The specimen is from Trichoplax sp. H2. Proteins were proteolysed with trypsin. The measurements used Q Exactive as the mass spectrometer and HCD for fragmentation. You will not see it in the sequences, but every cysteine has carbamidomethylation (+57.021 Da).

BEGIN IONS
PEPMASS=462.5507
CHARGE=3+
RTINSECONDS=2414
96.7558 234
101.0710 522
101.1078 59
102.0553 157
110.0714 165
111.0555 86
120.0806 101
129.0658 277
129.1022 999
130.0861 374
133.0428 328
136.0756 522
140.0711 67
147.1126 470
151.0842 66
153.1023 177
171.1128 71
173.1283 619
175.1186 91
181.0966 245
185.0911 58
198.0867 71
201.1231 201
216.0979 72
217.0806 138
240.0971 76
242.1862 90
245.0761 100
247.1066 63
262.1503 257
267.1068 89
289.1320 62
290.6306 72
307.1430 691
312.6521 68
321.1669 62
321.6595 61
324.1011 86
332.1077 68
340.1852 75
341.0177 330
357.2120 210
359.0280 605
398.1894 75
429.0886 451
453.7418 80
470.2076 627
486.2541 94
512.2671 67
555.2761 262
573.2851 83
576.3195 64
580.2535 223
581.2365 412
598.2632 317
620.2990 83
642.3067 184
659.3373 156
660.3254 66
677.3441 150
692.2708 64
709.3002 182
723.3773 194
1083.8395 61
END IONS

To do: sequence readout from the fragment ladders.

Precursor (3+) at m/z 462.5507: neutral mass 1384.630 Da.

y-ion ladder, read starting at the C-terminus, from H2O plus a proton (19.018):
y1 147.1126: +128.0948 = K
y2 307.1430: +160.0304 = C(+57.02)
y3 470.2076: +163.0646 = Y
y4 598.2632: +128.0556 = Q
Last y -> MH+ (whole peptide): 787.37 = an unassigned stretch

b series, N-terminal residue first, counted from a proton (1.007):
b2 242.1862: +241.1789 = a gap that fits K + L/I (order open)
b3 357.2120: +115.0258 = D
b4 486.2541: +129.0421 = E
b5 573.2851: +87.0310 = S
b6 660.3254: +87.0403 = S

Between the cleavages of b 660.3254 and y 598.2632, by the precursor mass: 128.06 = Q

Partial sequence: (241.1789 Da)DESSQQYCK.

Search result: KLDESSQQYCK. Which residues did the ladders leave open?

241.1789 Da is KL, whose residues add up to 241.179.
Calculated mass 1384.629 Da; observed 1384.630 Da.

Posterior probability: 0.99
Assigned peaks:
101.0710	imm Q
101.1078	a1
102.0553	imm E
129.1022	y1-H2O
130.0861	y1-NH3
133.0428	imm C(cam)
136.0756	imm Y
147.1126	y1
242.1862	b2
289.1320	y2-H2O
307.1430	y2
321.6595	b6-H2O++
332.1077	int DES
340.1852	b3-NH3
357.2120	b3
470.2076	y3
486.2541	b4
555.2761	b5-H2O
573.2851	b5
580.2535	y4-H2O
581.2365	y4-NH3
598.2632	y4
642.3067	b6-H2O
660.3254	b6
709.3002	y5-NH3